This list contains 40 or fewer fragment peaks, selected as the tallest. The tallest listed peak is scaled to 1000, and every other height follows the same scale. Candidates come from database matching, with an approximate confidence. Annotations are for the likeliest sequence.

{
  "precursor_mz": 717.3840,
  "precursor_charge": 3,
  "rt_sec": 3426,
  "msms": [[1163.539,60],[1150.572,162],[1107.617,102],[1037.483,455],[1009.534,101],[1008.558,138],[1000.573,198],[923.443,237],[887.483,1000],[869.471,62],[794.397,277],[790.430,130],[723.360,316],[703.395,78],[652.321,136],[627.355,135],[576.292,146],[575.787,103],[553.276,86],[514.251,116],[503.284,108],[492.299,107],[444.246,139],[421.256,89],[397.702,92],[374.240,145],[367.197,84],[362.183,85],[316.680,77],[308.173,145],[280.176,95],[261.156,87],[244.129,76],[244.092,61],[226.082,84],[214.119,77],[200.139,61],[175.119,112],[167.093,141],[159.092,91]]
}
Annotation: 261.16 -> y3 | 374.24 -> y4 | 503.28 -> y5 | 703.40 -> y7 | 790.43 -> y8 | 887.48 -> y9 | 444.25 -> y9++ | 1000.57 -> y10 | 308.17 -> b2 | 421.26 -> b3 | 492.30 -> b4 | 652.32 -> b5 | 723.36 -> b6 | 362.18 -> b6++ | 794.40 -> b7 | 397.70 -> b7++ | 923.44 -> b8 | 1037.48 -> b9 | 1150.57 -> b10 | 575.79 -> b10++ | 244.13 -> y3-NH3 | 869.47 -> y9-H2O | 167.09 -> a1 | 280.18 -> a2 | 226.08 -> int(EN-H2O) | 244.09 -> int(EN) | 514.25 -> int(PSTVE) | 576.29 -> b10++ isotope
Assignment: H(+57.02)ILAC(+57.02)AAENIIPSTVELGGK, probability 0.40 / (+57.02)-HILAC(+57.02)AAENIIPSTVELGGK, probability 0.35
These differ only in where the modification sits.
Observed mass: 2149.130 Da

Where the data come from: Proteolytic enzyme: trypsin. The instrument in this experiment was Q Exactive HF; ions were fragmented by HCD.